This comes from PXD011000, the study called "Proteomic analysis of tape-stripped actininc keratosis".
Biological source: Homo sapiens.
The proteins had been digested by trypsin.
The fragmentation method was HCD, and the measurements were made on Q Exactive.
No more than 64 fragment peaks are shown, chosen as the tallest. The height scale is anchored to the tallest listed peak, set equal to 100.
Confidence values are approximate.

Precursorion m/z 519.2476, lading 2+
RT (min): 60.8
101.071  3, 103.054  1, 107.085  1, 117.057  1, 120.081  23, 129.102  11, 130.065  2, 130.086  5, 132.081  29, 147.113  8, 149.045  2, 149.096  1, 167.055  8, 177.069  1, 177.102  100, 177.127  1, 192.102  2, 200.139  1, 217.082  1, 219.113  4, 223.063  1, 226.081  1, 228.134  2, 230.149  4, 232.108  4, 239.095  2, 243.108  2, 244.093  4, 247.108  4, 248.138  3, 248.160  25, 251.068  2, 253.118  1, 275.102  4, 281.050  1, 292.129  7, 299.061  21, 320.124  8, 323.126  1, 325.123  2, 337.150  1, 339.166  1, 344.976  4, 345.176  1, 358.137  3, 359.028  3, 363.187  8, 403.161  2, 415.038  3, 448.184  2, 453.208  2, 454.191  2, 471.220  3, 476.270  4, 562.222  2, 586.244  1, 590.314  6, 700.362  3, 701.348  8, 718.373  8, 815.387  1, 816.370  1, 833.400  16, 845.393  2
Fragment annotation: y1 at 147.113, y2 at 248.160, y3 at 363.187, y4 at 476.270, y5 at 590.314, y6 at 718.373, y7 at 833.400, b2 at 320.124, b3 at 448.184, b4 at 562.222, y1-H2O at 129.102, y1-NH3 at 130.086, y2-H2O at 230.149, y3-H2O at 345.176, y6-H2O at 700.362, y6-NH3 at 701.348, y7-H2O at 815.387, y7-NH3 at 816.370, a1 at 177.102, a2 at 292.129, internal-NL-CO at 200.139, internal-DT at 217.082, internal-NL at 228.134, internal-QN at 243.108, internal-DQ at 244.093, internal-DQN at 358.137, internal-DQNL at 471.220, immonium Q at 101.071, immonium F at 120.081
Call: (cam)-FDQNLDTK, probability 85%
Mods: carbamidomethylation on the N-terminus
Matched intensity: 68%
Backbone bonds with an ion: 7 of 7
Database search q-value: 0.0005
Protein's organism: Homo sapiens
Observed mass: 1036.481 Da